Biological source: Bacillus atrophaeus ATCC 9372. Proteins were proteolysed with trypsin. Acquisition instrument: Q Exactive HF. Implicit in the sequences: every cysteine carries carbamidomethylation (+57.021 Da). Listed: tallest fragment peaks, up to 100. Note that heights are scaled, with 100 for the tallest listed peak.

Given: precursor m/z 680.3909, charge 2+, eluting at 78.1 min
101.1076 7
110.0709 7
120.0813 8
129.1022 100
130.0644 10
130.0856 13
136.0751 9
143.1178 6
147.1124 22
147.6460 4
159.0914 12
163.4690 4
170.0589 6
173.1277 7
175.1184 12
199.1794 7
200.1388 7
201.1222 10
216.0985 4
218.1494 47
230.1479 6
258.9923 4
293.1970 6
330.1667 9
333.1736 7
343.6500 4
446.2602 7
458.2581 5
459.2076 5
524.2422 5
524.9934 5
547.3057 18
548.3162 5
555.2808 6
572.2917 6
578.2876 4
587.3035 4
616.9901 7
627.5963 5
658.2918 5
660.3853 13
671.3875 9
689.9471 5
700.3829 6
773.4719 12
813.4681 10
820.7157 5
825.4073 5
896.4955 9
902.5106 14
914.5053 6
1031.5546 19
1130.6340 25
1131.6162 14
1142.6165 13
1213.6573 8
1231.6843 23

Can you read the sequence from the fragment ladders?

At charge 2+, a precursor m/z of 680.3909 gives a neutral mass of 1358.767 Da.

y series, reading in from the C-terminus, initial value water plus a proton (19.018):
y1 147.1124: +128.0946 = K
y2 218.1494: +71.0370 = A
y3 333.1736: +115.0242 = D
y4 446.2602: +113.0866 = L/I
y5 547.3057: +101.0455 = T
y6 660.3853: +113.0796 = L/I
y7 773.4719: +113.0866 = L/I
y8 902.5106: +129.0387 = E
y9 1031.5546: +129.0440 = E
y10 1130.6340: +99.0794 = V
y11 1231.6843: +101.0503 = T
Step from the last y ion to MH+: 128.09 = K

The b ladder begins at 1.007 (a proton) and is read from the N-terminus:
b2 230.1479: +229.1406 = maybe K + T; order not shown
b4 458.2581: +228.1102 = maybe D + L/I, or E + V, or M + P; order not shown
b5 587.3035: +129.0454 = E
b6 700.3829: +113.0794 = L/I
b7 813.4681: +113.0852 = L/I
b8 914.5053: +101.0372 = T
b10 1142.6165: +228.1112 = maybe D + L/I, or E + V, or M + P; order not shown
b11 1213.6573: +71.0408 = A
Last b -> MH+ - H2O (whole peptide): 128.11 = K

Spectrum assigned to KTVEELITLDAK (calc. 1358.766 Da). The mass differences alone cannot distinguish L from I.

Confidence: confident
Fragment annotation: {"y1": 147.11, "y2": 218.15, "y3": 333.17, "y4": 446.26, "y5": 547.31, "y6": 660.39, "y7": 773.47, "y8": 902.51, "y9": 1031.55, "y10": 1130.63, "y11": 1231.68, "b2": 230.15, "b4": 458.26, "b5": 587.30, "b6": 700.38, "b7": 813.47, "b8": 914.51, "b10": 1142.62, "b11": 1213.66, "y1-H2O": 129.10, "y1-NH3": 130.09, "y2-H2O": 200.14, "y2-NH3": 201.12, "b8-H2O": 896.50, "a1": 101.11, "prec-H2O 2+": 671.39, "internal TVE": 330.17, "internal TVEE": 459.21}